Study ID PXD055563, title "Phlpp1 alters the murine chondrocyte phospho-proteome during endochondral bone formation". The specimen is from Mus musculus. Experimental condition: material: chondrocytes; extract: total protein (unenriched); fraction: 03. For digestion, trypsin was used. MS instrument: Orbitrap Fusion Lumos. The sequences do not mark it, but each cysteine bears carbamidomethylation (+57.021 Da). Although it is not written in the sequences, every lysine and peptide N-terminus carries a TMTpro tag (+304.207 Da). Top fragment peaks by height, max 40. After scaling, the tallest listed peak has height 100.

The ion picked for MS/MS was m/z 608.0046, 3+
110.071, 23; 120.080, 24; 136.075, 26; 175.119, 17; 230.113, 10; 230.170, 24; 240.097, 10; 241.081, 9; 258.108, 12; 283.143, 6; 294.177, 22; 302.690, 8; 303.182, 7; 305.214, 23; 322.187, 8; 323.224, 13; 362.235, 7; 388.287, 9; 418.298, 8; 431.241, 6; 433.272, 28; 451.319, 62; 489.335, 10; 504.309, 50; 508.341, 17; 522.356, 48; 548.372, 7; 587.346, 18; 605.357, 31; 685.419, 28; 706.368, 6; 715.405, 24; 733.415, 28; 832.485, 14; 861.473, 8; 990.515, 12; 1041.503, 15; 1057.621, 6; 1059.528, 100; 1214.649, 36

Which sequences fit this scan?
GAATQQEFYAK 99%

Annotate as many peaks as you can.
y1 +K at 451.319, y2 +A at 522.356, y3 +Y at 685.419, y4 +F at 832.485, b1 +G at 362.235, b2 +A at 433.272, b3 +A at 504.309, b4 +T at 605.357, b5 +Q at 733.415, b6 +Q at 861.473, b7 +E at 990.515, b4-H2O at 587.346, b5-H2O at 715.405, internal TQ at 230.113, internal QE-H2O at 240.097, internal QE at 258.108, immonium F at 120.080, immonium Y at 136.075, tag ion at 305.214